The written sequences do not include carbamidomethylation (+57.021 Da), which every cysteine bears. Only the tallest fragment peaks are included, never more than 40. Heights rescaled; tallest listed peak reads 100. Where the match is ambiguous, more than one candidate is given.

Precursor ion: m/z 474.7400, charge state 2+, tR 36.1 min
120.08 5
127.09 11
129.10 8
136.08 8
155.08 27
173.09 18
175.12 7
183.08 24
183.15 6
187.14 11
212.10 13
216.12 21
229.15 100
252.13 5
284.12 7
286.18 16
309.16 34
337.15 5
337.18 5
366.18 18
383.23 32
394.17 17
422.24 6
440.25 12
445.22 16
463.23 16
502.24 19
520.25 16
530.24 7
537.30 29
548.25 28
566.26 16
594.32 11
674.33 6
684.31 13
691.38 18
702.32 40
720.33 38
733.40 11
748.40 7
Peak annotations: 127.09: internal GP-CO | 155.08: internal GP | 173.09: a2 | 183.08: b2-H2O | 212.10: internal GPG | 229.15: y2 | 252.13: internal PGP | 286.18: y3 | 309.16: internal GPGP | 337.15: b4-H2O | 383.23: y4 | 394.17: b5-H2O | 440.25: y5 | 463.23: internal PGPGPG | 537.30: y6 | 548.25: b7-H2O | 566.26: b7 | 594.32: y7 | 691.38: y8 | 702.32: b9-H2O | 720.33: b9 | 748.40: y9
Top hit: EAGPGPGPGPL
Chance of being right: 90%
Alternatives: none
Protein: Testis-specific Y-encoded-like protein 6 (TSPYL6, Q8N831)

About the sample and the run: Taxonomy: Homo sapiens. The data were collected using HCD fragmentation.